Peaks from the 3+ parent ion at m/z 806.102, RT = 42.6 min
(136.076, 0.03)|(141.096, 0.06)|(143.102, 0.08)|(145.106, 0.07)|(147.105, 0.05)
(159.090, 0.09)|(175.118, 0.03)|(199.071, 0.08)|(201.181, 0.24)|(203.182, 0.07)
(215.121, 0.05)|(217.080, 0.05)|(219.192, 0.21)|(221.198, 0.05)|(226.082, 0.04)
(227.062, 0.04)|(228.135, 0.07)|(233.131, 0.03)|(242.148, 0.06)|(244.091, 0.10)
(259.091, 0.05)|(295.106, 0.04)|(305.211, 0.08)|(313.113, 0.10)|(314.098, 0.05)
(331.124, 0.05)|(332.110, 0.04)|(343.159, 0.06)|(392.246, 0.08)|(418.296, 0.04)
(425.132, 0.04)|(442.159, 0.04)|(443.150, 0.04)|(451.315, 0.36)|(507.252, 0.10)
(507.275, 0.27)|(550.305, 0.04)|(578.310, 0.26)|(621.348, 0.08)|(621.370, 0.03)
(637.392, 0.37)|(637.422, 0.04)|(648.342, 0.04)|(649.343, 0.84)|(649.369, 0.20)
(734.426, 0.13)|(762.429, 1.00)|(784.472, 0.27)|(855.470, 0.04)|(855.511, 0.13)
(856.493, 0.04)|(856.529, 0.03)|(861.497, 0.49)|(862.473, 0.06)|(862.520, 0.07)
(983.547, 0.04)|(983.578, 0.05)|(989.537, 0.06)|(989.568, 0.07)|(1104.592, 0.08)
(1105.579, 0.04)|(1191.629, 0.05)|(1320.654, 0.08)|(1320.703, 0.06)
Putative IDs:
* (+304.21)-SDAAIVQDSELQAFWK(+304.21) | 0.50
* (+304.21)-SDAALVQDSELQAFWK(+304.21) | 0.50
The sequence fits with Ile and with Leu.
Assigned peaks, taking the likeliest candidate: 451.315 y1; 637.392 y2; 784.472 y3; 855.511 y4; 983.547 y5; 392.246 b1; 507.275 b2; 578.310 b3; 649.343 b4; 762.429 b5; 861.497 b6; 989.568 b7; 1104.592 b8; 1191.629 b9; 1320.654 b10; 648.342 y8-NH3 2+; 550.305 a3; 621.348 a4; 228.135 VQ internal; 242.148 LQ internal; 244.091 QD internal; 313.113 QDS-H2O internal; 314.098 DSE-H2O internal; 331.124 QDS internal; 332.110 DSE internal; 343.159 VQD internal; 159.090 Imm-W; 305.211 whole tag

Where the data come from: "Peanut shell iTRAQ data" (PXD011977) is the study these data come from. Species: Arachis hypogaea. Conditions of this sample: run type: fraction series; material: shell; extract: high-pH reversed-phase peptide fraction; itraq channels: mixed treatment conditions. Digestion of the proteins employed trypsin. Spectra were acquired on TripleTOF 5600.